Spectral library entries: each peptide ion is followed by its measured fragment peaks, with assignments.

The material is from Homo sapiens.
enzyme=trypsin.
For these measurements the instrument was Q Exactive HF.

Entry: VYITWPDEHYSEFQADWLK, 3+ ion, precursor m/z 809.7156
110.072 7 imm H
120.081 6 imm F
129.102 12 y1-18
130.065 8
130.087 9 y1-17
132.081 8
136.076 91 imm Y
147.113 15 y1
159.092 62 imm W
187.087 4
187.145 7 int IT-28
201.123 7
213.087 7 int PD
215.139 9 int IT
235.144 100 a2
249.099 3 int EH-18
249.159 10 int YI-28
260.139 17 int TW-28
260.197 15 y2
263.139 73 b2
267.109 8 int EH
277.156 3 int YI
288.134 13 int TW
296.195 3
314.134 7
342.130 7 int PDE
360.192 3 int YIT-18
376.223 3 b3
378.202 2 int YIT
383.205 3
430.173 2 int EHY
446.277 22 y3
451.192 3
459.261 4 b4-18
479.189 9 int PDEH
494.334 3
561.303 9 y4
567.228 3
614.253 3
632.336 7 y5
642.250 9 int PDEHY
660.263 11
712.337 12 y11^2
753.302 6
760.402 3 b6
767.853 4 y12-18^2
776.850 3 y12^2
777.354 6
834.875 3
858.323 4
873.888 6 y14-18^2
882.898 50 y14^2
907.461 9 y7
975.936 10 y15^2
1026.443 3
1123.540 19 y9
1286.607 14 y10
1287.582 8
1319.508 11
1320.483 3
1423.654 7 y11
1505.593 6
1764.755 6
1765.785 3
How sure: 0.99

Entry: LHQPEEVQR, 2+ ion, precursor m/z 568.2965
110.072 21 imm H
129.102 25
130.065 18
130.087 16
147.113 24
155.093 6
157.109 5 y1-18
159.092 27
166.061 24
175.086 6
175.119 10 y1
178.134 6
183.124 6
199.107 2
207.161 2
211.118 5
216.135 9
223.155 20 a2
228.145 8
233.140 6 b2-18
234.123 19
234.145 21
249.098 7
251.150 95 b2
259.091 2 int EE
266.124 13 int HQ
286.150 5 y2-17
303.175 2 y2
344.171 5
356.145 3 int PEE
361.197 6 b3-18
362.184 2 b3-17
379.208 37 b3
402.245 6 y3
420.223 12
425.266 2
434.218 8 y7-18^2
453.257 13
493.250 2
494.238 14
511.752 6 y8^2
527.267 2
527.760 3
531.289 10 y4
535.773 48
559.264 2
600.296 2
634.292 5
651.320 37
660.331 4 y5
682.292 2
699.324 14
715.318 19
740.362 5 y6-17
757.384 100 y6
795.365 2
837.397 9
867.430 10 y7-18
868.417 23 y7-17
885.442 30 y7
896.426 6
901.397 5
924.426 9
988.425 2
How sure: 0.99

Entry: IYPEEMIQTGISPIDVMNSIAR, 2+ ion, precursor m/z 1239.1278
136.076 13 imm Y
175.119 18 y1
199.107 12 int PE-28
227.102 45 int PE
246.156 12 y2
249.159 15 a2
277.154 10 b2
284.125 7
305.973 10
315.168 4 int NSI
356.145 88 int PEE
373.179 9
374.173 5 int EMI
386.206 3
399.150 10
446.271 4 y4
459.191 13
487.186 73 int PEEM
487.261 4
512.234 4
519.203 5
560.314 9 y5
572.273 21
600.267 45 int PEEMI
617.296 4
632.298 7 b5
691.356 21 y6
710.309 5
713.356 9
718.311 5
728.319 38
735.333 11 a6
747.433 9
763.322 25 b6
764.337 4
790.424 48 y7
811.363 4
848.410 3
850.945 5
851.453 10
862.468 4
876.414 9 b7
905.440 14 y8
934.992 13
999.473 3
1112.578 5
1115.322 4
1115.585 72 y10
1184.618 3 y11-18
1202.620 100 y11
1299.143 5
1315.707 21 y12
1316.681 9
1372.726 66 y13
1473.771 52 y14
1583.814 5 y15-18
1584.805 23 y15-17
1601.819 34 y15
1700.861 10
1701.907 5
1714.906 16 y16
1846.939 3
1868.965 13
1869.939 12
How sure: 0.99

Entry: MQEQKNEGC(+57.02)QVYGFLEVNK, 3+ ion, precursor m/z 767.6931
101.071 22 imm Q
102.056 13 imm E
103.078 14
104.053 100 imm M
105.274 13
110.072 13
120.081 13 imm F
121.352 12
125.357 12
125.611 13
129.103 99 y1-18
133.043 21 imm C(cam)
134.637 13
136.076 27 imm Y
147.113 17 y1
149.074 27
156.144 14
171.276 11
175.119 19
205.097 14 int GF
226.119 21
243.079 47 b2-17
244.129 16 y2-17
260.106 80 b2
261.155 95 y2
306.024 54
339.203 13
360.224 30 y3
368.159 18 int YGF
421.158 17
441.948 13
471.255 20 y4-18
489.263 53 y4
735.919 14
777.899 14
806.438 89 y7
825.939 22
969.503 98 y8
970.491 18
990.576 14
1068.556 16
1105.431 18 b9
2334.571 16
2336.820 19
How sure: 0.99

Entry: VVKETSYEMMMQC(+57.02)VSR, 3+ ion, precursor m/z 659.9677
101.071 11 imm Q
102.055 16 imm E
104.053 100 imm M
106.095 9
110.072 18
115.323 10
120.081 20
129.102 80
136.076 61 imm Y
147.113 11
157.788 11
173.128 11
175.119 37 y1
235.118 11
258.144 13 int KE
262.150 21 y2
263.083 10
300.296 10
306.024 52
361.219 15 y3
462.760 9
521.248 62 y4
631.296 14 y5-18
632.279 18 y5-17
649.305 81 y5
780.348 79 y6
869.364 14
911.386 60 y7
936.466 45 b8
1042.426 16 y8
1364.723 12
1884.099 11
How sure: 0.99